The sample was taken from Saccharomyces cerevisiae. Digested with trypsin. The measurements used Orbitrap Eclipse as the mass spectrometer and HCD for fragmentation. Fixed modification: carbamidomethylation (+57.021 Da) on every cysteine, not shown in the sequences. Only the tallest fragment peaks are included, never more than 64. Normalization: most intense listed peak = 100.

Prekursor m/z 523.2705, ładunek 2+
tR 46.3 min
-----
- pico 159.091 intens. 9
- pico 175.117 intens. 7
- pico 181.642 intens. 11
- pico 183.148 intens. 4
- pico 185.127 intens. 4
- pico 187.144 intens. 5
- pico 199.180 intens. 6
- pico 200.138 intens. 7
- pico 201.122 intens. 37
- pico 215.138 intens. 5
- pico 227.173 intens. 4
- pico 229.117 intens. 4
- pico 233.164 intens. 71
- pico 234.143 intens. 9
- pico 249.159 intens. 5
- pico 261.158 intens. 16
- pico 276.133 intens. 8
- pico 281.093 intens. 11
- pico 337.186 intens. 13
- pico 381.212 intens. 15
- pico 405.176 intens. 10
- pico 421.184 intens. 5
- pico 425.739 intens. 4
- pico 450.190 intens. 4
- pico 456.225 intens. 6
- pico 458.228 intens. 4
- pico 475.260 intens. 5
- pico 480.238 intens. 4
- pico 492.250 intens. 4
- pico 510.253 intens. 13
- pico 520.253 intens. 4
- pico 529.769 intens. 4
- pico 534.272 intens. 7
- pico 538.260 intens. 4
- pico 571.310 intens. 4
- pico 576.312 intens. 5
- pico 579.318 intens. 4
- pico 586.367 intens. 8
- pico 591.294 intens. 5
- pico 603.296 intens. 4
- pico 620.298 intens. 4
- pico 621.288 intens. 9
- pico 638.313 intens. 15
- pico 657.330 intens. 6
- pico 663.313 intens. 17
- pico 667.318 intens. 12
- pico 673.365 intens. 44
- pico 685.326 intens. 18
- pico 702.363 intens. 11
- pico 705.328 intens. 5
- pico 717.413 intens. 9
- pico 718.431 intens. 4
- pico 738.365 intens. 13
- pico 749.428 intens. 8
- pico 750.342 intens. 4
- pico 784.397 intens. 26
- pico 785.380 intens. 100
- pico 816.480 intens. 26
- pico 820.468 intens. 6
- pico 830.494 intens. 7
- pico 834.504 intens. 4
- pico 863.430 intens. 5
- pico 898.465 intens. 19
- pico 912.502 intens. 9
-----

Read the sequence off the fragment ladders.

With a charge of 2+, the precursor at m/z 523.2705 amounts to 1044.526 Da as a neutral molecule.

The y ladder begins at 19.018 (water plus a proton) and is read from the C-terminus:
y2 234.143: +215.125 = perhaps K + S (order unknown)
y3 381.212: +147.069 = F
y4 510.253: +129.041 = E
y5 638.313: +128.060 = Q
y6 785.380: +147.067 = F
y7 898.465: +113.085 = L/I
From: last y ion; to: whole peptide (MH+); difference: 147.07 = F

Combined: FLFQEF<gap 215.125>. These steps give only the mass of each gap. Mass does not tell L from I, so L stands for either.

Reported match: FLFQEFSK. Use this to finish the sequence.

215.125: SK, 215.127 by calculation
The peptide's calculated mass is 1044.528 Da.

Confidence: 99%
Assigned peaks: 233.164 = a2 | 234.143 = y2 | 261.158 = b2 | 381.212 = y3 | 405.176 = internal FQE | 510.253 = y4 | 620.298 = y5-H2O | 621.288 = y5-NH3 | 638.313 = y5 | 785.380 = y6 | 898.465 = y7